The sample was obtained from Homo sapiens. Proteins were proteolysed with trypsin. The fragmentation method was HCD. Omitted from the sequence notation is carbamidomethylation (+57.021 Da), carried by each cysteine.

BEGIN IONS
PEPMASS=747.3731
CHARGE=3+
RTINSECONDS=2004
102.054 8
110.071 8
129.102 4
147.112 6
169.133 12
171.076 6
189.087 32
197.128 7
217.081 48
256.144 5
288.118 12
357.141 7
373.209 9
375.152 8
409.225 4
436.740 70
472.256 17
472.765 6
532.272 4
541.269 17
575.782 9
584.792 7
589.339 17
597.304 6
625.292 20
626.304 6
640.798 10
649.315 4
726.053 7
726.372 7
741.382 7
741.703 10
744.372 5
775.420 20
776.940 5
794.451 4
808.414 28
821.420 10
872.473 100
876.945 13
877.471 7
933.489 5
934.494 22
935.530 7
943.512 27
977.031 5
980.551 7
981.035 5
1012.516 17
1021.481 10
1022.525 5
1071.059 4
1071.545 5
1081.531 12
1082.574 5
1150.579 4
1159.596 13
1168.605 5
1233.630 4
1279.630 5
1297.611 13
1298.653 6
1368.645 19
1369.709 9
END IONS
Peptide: SEASLHPVLM(ox)SEAPWNTRAK
Posterior probability: 99%
Modified residues: oxidation on M10 | Molecular formula: C97H154N28O31S | Calculated mass: 2239.1056 Da | Explained intensity: 79% | Cleavages seen: 14 of 19 | Protein match: Actin-like protein 6A (ACTL6A, O96019) | Residues the ladder does not order: S1-E2, P7-V8, N16-A19
Peak annotations: immonium E at 102.054, immonium H at 110.071, y1-H2O at 129.102, y1 at 147.112, PV-CO internal at 169.133, a2 at 189.087, PV internal at 197.128, b2 at 217.081, b3 at 288.118, b4-H2O at 357.141, b4 at 375.152, y7^2 at 436.740, y8^2 at 472.256, b10-H2O^2 at 532.272, b10^2 at 541.269, b11-H2O^2 at 575.782, b11^2 at 584.792, y5 at 589.339, b6 at 625.292, b12^2 at 649.315, PWNTRA internal at 726.372, parent-H2O^3 at 741.382, parent-NH3^3 at 741.703, y6 at 775.420, y14^2 at 808.414, b8 at 821.420, y7 at 872.473, y15^2 at 876.945, y16^2 at 933.489, b9 at 934.494, y8 at 943.512, y18^2 at 1012.516, b10 at 1081.531, y10 at 1159.596, b12 at 1297.611, b13 at 1368.645